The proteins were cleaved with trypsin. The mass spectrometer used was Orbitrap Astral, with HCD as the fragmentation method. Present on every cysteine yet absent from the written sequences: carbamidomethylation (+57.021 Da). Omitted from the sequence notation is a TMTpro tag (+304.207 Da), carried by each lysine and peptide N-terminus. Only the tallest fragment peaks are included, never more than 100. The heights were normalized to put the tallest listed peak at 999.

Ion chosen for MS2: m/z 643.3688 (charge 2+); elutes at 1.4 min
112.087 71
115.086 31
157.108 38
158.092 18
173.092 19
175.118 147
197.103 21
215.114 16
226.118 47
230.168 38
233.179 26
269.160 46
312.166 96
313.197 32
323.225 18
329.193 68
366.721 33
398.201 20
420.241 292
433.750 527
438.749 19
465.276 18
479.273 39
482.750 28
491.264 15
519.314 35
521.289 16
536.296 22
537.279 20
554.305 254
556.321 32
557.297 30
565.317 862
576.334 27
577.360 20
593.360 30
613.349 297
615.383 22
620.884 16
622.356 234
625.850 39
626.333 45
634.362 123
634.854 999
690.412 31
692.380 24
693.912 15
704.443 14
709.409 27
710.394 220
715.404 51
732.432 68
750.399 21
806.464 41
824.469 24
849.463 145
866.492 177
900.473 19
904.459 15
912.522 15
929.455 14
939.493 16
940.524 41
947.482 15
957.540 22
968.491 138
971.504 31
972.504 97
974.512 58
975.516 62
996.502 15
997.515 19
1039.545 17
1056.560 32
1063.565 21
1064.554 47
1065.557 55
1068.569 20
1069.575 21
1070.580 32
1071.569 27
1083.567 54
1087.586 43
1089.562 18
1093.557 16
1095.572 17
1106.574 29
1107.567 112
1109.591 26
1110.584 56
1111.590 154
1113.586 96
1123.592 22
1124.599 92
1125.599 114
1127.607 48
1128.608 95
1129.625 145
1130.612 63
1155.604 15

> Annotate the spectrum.
m/z 175.118: y1 +R
m/z 329.193: y3 +PG
m/z 554.305: y5 +PQ
m/z 710.394: y6 +R
m/z 866.492: y8 +VG
m/z 433.750: y8(2+)
m/z 420.241: b1 +D
m/z 519.314: b2 +V
m/z 576.334: b3 +G
m/z 732.432: b4 +R
m/z 366.721: b4(2+)
m/z 957.540: b6 +PQ
m/z 479.273: b6(2+)
m/z 556.321: b8(2+) +PG
m/z 157.108: y1-H2O
m/z 158.092: y1-NH3
m/z 215.114: y2-NH3
m/z 312.166: y3-NH3
m/z 537.279: y5-NH3
m/z 750.399: y7-NH3
m/z 849.463: y8-NH3
m/z 715.404: b4-NH3
m/z 940.524: b6-NH3
m/z 634.362: precursor-H2O(2+)
m/z 634.854: precursor-NH3(2+)
m/z 226.118: PQ internal
m/z 313.197: VGR internal
m/z 112.087: immonium R-NH3

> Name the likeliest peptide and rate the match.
{"DVGRPQPGR": 0.99}